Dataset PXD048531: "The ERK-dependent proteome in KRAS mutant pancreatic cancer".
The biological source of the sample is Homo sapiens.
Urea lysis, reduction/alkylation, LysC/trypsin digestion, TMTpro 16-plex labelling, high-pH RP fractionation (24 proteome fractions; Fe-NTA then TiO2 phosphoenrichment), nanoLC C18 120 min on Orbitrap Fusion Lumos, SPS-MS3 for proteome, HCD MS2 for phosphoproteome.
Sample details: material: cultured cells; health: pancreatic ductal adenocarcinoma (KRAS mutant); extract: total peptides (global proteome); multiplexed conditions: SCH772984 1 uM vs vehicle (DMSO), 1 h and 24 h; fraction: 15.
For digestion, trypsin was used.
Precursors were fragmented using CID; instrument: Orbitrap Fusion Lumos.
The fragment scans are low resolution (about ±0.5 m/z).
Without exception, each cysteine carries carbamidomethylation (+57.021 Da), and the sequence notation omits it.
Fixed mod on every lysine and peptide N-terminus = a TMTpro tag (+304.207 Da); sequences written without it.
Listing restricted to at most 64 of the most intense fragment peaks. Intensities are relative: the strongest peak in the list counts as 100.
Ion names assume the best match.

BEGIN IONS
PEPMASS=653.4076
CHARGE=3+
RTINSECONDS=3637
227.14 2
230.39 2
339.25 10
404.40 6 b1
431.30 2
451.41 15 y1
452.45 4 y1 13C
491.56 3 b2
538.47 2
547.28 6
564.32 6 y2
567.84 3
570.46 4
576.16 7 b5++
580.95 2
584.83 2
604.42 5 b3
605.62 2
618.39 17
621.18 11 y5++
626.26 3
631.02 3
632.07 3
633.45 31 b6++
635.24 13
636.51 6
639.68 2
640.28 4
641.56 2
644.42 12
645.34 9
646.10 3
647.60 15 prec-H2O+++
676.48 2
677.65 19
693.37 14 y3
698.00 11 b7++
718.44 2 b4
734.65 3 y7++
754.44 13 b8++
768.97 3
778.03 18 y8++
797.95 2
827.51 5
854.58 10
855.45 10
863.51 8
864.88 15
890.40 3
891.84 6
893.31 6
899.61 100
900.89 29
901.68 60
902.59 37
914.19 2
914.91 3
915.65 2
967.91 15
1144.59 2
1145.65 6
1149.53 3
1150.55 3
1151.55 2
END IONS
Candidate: VSINKDELK - very high, 99%
Mods: only the fixed ones | Calculated mass: 1957.2030 Da | Share of listed intensity explained: 26% | Bonds covered: 8 of 8 | Protein match: Negative elongation factor C/D (NELFCD, Q8IXH7) | Residues: 376-384 | Observed mass: 1957.201 Da